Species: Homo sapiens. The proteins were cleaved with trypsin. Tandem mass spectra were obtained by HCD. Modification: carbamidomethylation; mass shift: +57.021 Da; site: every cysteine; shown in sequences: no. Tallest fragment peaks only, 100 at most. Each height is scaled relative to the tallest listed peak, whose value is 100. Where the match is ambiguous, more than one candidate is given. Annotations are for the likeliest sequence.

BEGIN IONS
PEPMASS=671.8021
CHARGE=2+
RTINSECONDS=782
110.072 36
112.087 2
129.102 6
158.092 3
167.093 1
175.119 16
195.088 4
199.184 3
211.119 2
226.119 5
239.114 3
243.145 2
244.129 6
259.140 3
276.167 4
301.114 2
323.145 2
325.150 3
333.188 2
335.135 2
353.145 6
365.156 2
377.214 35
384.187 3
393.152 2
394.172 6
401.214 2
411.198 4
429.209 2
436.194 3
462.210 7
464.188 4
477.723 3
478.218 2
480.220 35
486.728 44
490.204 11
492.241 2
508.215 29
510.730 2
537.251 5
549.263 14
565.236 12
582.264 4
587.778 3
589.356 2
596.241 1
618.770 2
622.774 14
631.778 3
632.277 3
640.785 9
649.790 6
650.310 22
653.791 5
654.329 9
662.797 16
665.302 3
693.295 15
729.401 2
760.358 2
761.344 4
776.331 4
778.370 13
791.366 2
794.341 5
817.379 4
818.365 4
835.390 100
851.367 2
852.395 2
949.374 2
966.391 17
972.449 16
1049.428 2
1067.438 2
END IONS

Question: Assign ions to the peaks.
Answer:
y1 175.119
y2 276.167
y3 377.214
y4 492.241
y5 549.263
y6 650.310
y7 778.370
y8 835.390
y9 972.449
y9^2 486.728
y10^2 537.251
y11^2 587.778
b5 508.215
b6 565.236
b7 693.295
b8 794.341
b9 851.367
b10 966.391
b11 1067.438
y1-17 158.092
y2-17 259.140
y7-18 760.358
y7-17 761.344
y8-18 817.379
y8-17 818.365
y9-18^2 477.723
y9-17^2 478.218
b4-18 353.145
b5-18 490.204
b8-18 776.331
b10-17 949.374
b11-18 1049.428
a5 480.220
a7 665.302
precursor-18^2 662.797
int. HG-28 167.093
int. HG 195.088
int. TH-28 211.119
int. TH 239.114
int. HGQ 323.145
Imm-H 110.072
Imm-R-17 112.087

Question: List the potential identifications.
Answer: {"[Gln->pyro-Glu]-QGTTHGQTGDTTR": 0.99}